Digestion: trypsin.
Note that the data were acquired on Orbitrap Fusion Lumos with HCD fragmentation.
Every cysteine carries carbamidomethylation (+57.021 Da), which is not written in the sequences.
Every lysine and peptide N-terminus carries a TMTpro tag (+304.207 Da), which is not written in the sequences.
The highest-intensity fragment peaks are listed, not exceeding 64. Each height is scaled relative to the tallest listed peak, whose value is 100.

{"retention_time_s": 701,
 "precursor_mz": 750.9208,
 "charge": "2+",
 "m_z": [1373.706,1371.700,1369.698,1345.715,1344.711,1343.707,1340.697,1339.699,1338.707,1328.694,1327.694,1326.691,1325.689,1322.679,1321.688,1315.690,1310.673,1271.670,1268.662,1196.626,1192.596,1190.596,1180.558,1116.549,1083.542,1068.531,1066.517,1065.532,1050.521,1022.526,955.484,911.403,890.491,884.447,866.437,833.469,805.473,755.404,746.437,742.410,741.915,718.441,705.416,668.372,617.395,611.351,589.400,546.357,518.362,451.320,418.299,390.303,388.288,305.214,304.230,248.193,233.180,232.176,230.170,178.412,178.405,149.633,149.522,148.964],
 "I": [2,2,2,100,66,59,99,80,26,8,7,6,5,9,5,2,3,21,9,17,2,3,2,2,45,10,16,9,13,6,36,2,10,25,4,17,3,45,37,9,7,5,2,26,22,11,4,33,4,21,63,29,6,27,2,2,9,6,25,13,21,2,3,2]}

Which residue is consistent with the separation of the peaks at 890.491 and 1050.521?
The interval measures 160.030 and matches cysteine (C) with carbamidomethylation, residue mass 160.031.

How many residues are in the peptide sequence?
8 residues in total.

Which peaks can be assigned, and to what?
whole tag: 305.214
a1: 390.303
b1: 418.299
y1: 451.320
a2: 518.362
b2: 546.357
a3: 589.400
y2: 611.351
b3: 617.395
y3: 668.372
a4: 718.441
precursor-H2O²⁺: 741.915
precursor-NH3²⁺: 742.410
b4: 746.437
y4: 755.404
a5: 805.473
b5: 833.469
y5-H2O: 866.437
y5: 884.447
b6: 890.491
y6: 955.484
a7: 1022.526
b7: 1050.521
y7-H2O: 1065.532
y7-NH3: 1066.517
y7: 1083.542

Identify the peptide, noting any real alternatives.
IQAESGCK (99%)

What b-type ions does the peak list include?
b1, b2, b3, b4, b5, b6 and b7.

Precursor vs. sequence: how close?
+0.5 ppm, based on a calculated m/z of 750.9204.